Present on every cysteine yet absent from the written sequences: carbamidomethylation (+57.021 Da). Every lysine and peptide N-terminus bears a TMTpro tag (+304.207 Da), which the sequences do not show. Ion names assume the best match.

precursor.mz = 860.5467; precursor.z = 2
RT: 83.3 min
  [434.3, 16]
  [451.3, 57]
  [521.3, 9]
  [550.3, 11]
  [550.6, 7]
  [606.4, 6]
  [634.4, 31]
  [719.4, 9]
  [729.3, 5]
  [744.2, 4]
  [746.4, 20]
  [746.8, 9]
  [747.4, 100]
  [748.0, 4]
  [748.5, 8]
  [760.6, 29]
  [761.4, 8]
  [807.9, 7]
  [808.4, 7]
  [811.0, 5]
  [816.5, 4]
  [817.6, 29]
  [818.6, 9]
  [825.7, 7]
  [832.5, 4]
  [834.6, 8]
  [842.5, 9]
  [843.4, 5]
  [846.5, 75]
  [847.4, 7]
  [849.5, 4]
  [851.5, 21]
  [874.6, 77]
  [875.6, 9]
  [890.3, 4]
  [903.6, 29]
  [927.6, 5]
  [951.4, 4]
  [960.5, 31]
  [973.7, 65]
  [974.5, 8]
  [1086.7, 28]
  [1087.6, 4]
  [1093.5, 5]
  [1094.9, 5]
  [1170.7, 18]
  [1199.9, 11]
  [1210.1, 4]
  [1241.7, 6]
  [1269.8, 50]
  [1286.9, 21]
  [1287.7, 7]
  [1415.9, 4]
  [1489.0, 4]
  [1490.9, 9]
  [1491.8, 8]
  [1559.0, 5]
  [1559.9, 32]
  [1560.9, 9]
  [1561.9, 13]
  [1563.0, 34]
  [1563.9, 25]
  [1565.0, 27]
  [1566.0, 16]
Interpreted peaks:
451.3	y1
550.3	y2
760.6	y4
817.6	y5
874.6	y6
973.7	y7
1086.7	y8
1199.9	y9
1286.9	y10
434.3	b1
521.3	b2
634.4	b3
747.4	b4
846.5	b5
903.6	b6
960.5	b7
1170.7	b9
1269.8	b10
606.4	a3
719.4	a4
1241.7	a10
851.5	precursor-18^2+
761.4	y4 M+1
818.6	y5 M+1
847.4	b5 M+1
875.6	y6 M+1
974.5	y7 M+1
1087.6	y8 M+1
1287.7	y10 M+1
Best match: ESLIVGGPLVK (0.99)
Error: -0.2 ppm
Matched intensity: 70%
Bond coverage: 9 of 10
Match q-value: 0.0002
Protein's organism: Streptomyces formicae

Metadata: Derived from Streptomyces formicae. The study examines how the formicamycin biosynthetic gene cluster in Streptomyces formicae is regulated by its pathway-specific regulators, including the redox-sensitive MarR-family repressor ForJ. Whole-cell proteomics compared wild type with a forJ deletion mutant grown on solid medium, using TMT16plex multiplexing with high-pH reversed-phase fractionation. Recorded for this sample: material: whole-cell biomass; medium: SFM agar; time: 5 days growth. Enzymatic digestion was performed using trypsin. Instrument = Orbitrap Eclipse; fragmentation = CID. The fragment scans are low resolution (about ±0.5 m/z).